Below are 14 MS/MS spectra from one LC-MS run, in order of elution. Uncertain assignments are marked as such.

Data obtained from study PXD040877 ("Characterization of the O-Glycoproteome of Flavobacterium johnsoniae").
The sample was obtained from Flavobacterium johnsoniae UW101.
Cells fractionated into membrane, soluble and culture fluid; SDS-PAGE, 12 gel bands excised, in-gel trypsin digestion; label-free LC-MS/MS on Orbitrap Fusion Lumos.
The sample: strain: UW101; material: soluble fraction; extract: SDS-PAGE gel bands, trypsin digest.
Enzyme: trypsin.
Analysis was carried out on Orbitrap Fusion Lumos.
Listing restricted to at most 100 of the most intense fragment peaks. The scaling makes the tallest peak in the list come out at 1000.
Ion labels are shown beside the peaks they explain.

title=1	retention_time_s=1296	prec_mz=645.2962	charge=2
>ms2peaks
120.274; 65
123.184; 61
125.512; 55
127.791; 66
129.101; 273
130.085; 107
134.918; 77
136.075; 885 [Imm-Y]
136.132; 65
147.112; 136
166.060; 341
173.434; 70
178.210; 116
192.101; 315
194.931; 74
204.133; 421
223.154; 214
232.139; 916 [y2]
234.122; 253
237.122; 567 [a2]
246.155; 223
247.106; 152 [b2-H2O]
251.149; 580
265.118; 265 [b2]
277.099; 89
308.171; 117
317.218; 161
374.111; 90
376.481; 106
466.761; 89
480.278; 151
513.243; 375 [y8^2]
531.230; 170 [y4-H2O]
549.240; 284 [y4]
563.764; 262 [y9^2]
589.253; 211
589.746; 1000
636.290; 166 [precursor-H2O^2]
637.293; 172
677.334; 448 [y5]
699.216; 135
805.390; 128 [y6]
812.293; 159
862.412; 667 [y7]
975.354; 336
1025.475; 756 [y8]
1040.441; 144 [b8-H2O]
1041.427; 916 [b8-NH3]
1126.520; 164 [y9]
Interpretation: YTYGQKW[Oxidation]DGR [75%]; alternatively none of these [25%]

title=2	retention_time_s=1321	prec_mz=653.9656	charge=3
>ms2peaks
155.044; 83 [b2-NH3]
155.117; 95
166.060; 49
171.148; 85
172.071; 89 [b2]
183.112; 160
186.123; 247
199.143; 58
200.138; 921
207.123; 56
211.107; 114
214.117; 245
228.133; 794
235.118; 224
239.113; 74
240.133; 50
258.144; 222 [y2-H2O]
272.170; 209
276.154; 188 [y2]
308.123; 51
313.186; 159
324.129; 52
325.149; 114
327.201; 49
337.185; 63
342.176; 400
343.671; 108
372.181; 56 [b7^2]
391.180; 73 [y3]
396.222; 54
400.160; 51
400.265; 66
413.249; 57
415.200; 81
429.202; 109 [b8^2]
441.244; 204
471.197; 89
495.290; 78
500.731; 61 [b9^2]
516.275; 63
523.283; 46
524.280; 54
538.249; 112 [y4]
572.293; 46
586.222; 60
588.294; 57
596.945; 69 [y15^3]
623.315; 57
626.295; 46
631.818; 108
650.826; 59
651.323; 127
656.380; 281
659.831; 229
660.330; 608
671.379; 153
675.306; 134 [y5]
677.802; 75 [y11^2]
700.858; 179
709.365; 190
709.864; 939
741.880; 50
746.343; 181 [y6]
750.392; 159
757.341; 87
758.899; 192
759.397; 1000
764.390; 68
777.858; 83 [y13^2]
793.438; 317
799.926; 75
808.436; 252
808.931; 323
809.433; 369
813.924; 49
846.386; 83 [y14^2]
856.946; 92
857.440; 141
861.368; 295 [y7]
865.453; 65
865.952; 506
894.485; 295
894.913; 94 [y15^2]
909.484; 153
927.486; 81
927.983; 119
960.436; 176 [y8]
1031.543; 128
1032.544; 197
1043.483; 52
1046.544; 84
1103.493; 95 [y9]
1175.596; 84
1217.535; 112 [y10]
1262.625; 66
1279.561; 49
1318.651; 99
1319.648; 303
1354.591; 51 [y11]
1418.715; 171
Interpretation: GNPHTVHNE[Methyl]VDAHFDEK [40%]; alternatively none of these [60%]

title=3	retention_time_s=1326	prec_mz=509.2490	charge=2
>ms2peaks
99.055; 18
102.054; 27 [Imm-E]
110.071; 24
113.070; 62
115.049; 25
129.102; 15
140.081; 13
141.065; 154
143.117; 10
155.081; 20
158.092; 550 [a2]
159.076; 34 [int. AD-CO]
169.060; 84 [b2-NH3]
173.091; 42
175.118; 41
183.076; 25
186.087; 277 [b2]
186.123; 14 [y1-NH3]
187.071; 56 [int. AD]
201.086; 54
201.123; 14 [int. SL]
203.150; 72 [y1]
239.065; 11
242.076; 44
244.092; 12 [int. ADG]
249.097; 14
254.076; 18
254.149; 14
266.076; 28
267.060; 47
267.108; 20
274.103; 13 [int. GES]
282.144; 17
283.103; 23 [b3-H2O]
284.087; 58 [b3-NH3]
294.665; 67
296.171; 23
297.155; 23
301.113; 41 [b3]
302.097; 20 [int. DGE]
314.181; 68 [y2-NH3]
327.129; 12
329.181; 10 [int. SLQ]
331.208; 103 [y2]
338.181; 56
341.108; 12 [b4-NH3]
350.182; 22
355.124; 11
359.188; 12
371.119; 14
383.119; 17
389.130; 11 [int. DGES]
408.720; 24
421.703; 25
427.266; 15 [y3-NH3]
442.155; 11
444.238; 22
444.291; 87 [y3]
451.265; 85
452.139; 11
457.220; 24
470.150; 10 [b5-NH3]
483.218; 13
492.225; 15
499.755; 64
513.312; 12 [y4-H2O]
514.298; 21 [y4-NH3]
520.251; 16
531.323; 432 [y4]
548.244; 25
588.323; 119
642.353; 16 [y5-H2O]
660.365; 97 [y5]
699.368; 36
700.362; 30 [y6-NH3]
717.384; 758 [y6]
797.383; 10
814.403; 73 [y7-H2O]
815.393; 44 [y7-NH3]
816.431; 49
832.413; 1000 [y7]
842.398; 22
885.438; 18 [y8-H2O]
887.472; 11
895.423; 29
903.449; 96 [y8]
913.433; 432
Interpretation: NADGESLQR[Dimethyl] [90%]

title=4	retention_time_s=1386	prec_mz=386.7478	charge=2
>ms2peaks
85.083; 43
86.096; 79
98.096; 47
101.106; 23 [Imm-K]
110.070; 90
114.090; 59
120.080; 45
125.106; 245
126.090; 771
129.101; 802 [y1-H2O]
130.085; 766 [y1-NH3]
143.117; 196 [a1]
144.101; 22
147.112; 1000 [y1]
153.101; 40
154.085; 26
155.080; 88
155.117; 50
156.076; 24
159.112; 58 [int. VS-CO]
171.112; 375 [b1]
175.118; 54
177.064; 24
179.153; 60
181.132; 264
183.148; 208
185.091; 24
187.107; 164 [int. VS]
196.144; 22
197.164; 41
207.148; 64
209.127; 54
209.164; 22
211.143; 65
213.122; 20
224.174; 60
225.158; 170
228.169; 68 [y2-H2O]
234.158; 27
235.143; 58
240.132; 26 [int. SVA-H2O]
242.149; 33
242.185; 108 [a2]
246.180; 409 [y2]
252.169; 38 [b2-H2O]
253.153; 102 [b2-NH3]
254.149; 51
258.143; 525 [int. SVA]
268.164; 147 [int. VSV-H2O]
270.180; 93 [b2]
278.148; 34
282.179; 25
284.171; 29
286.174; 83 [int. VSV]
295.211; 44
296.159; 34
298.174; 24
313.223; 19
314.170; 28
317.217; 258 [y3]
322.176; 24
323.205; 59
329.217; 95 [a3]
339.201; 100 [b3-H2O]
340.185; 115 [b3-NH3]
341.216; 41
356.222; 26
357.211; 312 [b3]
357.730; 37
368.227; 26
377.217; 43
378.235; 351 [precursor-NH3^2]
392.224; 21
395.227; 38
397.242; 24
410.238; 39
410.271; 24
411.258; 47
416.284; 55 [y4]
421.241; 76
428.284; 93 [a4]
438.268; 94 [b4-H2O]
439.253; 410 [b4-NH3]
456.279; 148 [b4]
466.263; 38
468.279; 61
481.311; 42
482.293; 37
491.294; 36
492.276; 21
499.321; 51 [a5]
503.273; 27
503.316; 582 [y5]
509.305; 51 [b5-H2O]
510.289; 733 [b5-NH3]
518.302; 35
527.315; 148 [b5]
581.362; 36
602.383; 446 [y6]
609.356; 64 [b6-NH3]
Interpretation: [Acetyl]-KVSVAVK [90%]

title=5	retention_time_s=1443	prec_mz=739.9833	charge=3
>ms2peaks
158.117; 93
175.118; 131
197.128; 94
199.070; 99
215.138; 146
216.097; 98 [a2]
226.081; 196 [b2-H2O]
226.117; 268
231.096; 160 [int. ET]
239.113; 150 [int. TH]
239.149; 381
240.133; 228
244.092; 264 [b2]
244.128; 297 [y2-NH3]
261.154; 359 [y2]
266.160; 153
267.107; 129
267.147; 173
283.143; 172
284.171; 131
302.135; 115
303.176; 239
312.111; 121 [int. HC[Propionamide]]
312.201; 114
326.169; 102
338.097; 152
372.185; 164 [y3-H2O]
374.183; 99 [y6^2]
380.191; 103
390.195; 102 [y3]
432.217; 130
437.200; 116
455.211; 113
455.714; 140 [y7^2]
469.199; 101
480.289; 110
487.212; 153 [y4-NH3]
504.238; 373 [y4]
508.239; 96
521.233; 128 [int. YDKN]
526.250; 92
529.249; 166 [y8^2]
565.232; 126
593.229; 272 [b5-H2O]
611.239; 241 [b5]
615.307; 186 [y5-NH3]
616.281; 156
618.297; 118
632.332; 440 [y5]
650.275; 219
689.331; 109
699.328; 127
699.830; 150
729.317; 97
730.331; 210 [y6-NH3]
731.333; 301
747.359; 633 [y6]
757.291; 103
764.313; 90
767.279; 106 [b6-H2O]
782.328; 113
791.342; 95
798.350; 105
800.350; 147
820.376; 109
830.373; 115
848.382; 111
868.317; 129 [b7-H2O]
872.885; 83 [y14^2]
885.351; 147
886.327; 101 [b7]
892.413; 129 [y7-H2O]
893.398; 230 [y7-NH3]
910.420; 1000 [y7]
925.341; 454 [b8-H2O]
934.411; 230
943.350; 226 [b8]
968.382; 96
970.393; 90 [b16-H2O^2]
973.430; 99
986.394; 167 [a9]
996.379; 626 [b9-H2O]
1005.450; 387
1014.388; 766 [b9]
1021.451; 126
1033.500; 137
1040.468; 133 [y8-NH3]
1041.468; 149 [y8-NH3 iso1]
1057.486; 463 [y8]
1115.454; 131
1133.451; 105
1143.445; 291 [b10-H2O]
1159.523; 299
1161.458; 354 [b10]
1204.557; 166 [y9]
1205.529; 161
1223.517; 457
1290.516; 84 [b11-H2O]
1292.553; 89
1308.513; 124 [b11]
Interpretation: ENETHC[Propionamide]TGAFFYDKNENK [75%]; alternatively none of these [25%]

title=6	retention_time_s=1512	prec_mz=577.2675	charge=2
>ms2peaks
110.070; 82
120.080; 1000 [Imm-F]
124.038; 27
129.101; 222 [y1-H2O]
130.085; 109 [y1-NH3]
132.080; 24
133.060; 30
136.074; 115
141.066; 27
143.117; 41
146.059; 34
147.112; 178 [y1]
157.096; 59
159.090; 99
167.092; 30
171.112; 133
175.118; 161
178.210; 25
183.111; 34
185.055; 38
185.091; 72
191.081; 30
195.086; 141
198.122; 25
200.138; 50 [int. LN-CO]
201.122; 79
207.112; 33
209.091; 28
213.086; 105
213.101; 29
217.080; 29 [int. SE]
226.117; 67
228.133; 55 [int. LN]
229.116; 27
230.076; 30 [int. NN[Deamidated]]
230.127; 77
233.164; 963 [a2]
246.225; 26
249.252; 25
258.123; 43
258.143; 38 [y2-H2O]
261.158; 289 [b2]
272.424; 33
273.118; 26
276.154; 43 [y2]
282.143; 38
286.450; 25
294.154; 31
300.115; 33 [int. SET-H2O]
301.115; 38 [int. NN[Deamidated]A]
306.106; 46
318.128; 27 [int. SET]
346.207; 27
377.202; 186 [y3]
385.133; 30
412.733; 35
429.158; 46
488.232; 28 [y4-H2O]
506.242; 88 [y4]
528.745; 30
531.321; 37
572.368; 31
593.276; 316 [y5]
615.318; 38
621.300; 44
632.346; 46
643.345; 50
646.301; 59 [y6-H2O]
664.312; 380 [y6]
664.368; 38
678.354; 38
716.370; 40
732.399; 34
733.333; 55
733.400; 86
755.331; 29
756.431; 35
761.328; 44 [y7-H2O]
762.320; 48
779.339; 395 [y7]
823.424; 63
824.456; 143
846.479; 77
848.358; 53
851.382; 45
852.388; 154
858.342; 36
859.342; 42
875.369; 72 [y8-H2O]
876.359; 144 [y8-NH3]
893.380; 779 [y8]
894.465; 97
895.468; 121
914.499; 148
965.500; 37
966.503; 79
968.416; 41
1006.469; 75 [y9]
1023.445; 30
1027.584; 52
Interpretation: FLNN[Deamidated]ASETEK [98%]

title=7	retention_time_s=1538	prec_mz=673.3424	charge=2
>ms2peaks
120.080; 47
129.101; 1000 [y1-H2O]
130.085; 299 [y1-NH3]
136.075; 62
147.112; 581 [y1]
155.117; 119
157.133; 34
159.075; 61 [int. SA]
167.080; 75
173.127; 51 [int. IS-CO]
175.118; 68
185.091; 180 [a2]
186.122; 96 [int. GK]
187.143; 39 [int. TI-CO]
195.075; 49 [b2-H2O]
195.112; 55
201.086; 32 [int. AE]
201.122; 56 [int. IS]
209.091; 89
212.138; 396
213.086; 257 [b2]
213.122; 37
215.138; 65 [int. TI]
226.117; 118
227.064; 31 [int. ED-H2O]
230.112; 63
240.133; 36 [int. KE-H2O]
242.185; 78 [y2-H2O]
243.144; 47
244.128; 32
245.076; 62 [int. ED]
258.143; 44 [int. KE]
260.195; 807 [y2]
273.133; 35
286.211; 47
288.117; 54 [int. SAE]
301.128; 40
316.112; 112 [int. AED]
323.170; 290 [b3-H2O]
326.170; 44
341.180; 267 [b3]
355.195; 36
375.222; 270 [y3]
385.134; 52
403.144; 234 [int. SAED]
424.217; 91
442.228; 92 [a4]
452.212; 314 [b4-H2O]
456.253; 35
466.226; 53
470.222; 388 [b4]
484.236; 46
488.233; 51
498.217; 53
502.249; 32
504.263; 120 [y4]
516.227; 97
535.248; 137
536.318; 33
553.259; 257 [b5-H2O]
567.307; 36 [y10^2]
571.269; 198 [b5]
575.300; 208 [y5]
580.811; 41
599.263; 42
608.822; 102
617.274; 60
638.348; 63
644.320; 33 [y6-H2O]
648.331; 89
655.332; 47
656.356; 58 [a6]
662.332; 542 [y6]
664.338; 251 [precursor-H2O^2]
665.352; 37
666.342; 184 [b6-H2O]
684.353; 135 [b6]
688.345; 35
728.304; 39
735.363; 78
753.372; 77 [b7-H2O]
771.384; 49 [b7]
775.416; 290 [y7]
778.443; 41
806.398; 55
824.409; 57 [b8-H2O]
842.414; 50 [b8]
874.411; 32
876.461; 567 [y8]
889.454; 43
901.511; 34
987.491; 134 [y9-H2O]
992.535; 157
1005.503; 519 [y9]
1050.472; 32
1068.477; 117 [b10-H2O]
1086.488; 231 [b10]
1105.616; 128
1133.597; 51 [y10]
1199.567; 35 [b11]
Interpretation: [Delta:H(2)C(2)]-EGKETISAEDLK [65%]; alternatively none of these [35%]

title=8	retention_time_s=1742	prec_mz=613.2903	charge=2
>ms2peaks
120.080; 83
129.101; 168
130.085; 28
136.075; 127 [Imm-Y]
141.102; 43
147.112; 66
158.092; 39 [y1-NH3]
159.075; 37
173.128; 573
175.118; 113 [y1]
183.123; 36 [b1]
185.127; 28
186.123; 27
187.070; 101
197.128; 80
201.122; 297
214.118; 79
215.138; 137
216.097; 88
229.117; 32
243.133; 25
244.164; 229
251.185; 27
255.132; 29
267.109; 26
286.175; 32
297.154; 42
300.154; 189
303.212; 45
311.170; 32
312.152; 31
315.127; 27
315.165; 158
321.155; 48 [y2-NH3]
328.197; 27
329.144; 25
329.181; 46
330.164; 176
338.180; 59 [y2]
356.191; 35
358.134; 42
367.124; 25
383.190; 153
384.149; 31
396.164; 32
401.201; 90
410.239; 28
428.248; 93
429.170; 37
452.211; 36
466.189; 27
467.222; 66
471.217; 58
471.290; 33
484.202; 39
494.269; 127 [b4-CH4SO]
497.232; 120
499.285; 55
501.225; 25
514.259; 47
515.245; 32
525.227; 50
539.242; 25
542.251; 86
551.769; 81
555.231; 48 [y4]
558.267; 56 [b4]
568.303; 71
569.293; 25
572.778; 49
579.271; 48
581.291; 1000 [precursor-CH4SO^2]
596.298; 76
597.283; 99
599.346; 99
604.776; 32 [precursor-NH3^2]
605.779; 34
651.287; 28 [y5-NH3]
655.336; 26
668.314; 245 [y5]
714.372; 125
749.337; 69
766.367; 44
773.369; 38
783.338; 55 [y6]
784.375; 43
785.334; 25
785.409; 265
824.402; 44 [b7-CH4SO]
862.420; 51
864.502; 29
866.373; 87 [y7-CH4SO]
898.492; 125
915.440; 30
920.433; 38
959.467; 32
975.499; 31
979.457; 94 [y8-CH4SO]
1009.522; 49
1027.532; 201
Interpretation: [Delta:H(2)C(2)]-RLM[Oxidation]DIGC[Carbamidomethyl]YR [40%]; alternatively none of these [60%]

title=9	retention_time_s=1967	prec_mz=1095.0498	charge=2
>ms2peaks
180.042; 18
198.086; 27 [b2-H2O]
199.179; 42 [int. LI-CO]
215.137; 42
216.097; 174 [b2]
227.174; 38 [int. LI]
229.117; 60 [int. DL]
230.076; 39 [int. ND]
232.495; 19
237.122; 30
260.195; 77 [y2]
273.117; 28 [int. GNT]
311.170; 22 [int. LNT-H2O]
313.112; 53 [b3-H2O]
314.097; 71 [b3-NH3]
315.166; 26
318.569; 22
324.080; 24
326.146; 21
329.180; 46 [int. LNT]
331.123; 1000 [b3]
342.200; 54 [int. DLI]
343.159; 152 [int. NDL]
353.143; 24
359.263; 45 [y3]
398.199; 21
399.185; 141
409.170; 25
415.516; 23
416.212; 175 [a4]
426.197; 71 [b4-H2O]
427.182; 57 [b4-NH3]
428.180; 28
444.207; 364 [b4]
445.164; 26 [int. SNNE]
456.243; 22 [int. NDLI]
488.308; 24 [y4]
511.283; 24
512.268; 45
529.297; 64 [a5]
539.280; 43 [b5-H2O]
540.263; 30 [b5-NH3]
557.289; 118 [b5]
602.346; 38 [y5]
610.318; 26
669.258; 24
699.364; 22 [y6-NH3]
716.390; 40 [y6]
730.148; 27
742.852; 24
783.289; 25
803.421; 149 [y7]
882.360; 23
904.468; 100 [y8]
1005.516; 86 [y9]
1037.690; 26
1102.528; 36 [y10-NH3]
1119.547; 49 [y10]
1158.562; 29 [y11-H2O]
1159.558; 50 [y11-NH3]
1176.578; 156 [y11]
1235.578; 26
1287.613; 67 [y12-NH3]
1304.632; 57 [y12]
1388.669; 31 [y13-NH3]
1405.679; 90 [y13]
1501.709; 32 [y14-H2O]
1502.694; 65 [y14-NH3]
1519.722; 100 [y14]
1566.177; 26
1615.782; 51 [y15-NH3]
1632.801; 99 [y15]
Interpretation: TNDLILNTQGNTTSNNEVLK [99%]

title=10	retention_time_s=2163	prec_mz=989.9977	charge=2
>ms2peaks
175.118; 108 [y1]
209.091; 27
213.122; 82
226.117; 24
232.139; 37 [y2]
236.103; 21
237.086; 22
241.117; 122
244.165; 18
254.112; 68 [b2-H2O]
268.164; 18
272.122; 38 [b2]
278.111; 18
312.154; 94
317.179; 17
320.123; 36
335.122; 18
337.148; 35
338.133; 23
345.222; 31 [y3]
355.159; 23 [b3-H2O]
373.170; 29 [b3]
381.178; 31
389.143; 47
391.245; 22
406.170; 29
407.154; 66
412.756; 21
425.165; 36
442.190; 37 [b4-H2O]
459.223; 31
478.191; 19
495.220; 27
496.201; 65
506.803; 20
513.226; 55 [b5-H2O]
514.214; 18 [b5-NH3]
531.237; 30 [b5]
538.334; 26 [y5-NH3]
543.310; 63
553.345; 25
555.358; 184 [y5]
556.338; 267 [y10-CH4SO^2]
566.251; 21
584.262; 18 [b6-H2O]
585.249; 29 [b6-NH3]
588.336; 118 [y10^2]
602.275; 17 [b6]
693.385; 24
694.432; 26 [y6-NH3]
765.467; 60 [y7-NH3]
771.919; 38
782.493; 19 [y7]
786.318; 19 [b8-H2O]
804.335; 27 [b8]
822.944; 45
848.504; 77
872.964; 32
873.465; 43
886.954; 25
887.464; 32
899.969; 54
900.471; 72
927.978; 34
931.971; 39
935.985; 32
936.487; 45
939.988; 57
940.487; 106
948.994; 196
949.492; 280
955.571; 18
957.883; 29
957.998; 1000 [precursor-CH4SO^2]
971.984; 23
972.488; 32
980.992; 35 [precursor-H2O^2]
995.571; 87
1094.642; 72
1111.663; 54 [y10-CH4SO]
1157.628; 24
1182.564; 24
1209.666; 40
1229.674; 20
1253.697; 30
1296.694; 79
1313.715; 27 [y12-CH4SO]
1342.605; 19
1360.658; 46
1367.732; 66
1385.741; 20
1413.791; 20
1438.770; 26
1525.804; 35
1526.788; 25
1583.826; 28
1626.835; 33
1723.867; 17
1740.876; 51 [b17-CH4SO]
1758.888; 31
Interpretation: [Acetyl]-QTTSAASDVFM[Oxidation]ARPILGR [90%]

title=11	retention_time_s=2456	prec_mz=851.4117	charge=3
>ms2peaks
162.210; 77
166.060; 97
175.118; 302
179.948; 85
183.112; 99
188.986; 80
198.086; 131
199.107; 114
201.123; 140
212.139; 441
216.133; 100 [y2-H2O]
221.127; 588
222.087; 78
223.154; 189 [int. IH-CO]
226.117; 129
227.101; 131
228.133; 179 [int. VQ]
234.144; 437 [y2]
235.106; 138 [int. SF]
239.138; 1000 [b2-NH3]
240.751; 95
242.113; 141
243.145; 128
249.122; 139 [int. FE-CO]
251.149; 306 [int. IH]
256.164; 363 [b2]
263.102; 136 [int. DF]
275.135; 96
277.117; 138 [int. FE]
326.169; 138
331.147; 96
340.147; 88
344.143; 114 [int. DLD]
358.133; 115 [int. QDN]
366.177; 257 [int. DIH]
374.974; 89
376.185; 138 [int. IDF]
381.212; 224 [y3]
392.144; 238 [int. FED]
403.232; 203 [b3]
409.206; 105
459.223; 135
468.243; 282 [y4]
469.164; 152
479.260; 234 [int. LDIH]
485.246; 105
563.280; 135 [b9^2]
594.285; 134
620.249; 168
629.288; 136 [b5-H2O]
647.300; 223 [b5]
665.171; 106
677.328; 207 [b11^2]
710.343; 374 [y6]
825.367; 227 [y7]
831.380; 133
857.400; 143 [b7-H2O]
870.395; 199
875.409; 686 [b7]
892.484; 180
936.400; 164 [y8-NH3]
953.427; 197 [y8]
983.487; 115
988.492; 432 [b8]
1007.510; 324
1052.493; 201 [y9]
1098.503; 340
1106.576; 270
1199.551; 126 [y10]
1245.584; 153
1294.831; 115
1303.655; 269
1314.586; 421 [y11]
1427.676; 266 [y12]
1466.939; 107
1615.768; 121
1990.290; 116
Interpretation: [Delta:H(2)C(2)]-TKFEDLDIHIDFVQDNQSFSK [90%]

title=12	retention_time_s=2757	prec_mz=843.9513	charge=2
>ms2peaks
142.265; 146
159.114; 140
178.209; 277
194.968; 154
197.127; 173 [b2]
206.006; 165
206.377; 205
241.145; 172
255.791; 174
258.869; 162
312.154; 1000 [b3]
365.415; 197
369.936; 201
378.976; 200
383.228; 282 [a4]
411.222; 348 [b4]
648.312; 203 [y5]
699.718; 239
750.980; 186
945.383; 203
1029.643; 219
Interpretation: [Delta:H(2)C(2)]-IGDVLTSTIIC[Carbamidomethyl]NNLK [40%]; alternatively none of these [60%]

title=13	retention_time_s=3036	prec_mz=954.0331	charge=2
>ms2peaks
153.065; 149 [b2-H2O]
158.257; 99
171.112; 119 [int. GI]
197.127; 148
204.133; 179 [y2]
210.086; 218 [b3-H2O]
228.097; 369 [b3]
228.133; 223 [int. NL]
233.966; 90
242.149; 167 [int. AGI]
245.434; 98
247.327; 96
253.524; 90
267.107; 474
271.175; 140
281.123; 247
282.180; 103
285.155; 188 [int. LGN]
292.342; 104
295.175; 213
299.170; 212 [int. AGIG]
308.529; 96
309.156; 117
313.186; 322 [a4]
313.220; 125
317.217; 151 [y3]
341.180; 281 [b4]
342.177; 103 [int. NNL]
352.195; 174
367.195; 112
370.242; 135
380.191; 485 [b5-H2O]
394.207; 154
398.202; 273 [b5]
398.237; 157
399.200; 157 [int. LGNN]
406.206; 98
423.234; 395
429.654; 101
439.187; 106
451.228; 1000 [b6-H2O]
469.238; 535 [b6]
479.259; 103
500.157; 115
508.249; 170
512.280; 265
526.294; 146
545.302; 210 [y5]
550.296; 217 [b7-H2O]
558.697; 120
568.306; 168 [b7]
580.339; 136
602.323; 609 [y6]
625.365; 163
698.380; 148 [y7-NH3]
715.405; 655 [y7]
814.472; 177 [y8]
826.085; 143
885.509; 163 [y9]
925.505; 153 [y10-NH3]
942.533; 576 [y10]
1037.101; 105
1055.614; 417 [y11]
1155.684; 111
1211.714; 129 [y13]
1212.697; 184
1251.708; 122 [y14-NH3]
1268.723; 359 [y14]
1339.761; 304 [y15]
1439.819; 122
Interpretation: [Acetyl]-GAGIGAVAGGVIGAVLGNNLGK [55%]; alternatively none of these [45%]

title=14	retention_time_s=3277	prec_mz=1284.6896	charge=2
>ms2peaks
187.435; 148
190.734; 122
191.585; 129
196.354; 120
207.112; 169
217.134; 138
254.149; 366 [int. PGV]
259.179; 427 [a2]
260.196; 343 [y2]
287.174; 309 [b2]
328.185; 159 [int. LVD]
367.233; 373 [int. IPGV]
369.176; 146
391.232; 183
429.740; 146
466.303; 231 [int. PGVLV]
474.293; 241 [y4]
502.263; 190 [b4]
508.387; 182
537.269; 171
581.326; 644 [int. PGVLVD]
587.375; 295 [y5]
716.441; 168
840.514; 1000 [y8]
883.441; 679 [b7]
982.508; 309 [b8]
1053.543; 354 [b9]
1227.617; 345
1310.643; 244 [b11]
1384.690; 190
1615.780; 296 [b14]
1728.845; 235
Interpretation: [Delta:H(2)C(2)]-FLSQPFHVAEQFTGIPGVLVDIK [60%]; alternatively none of these [40%]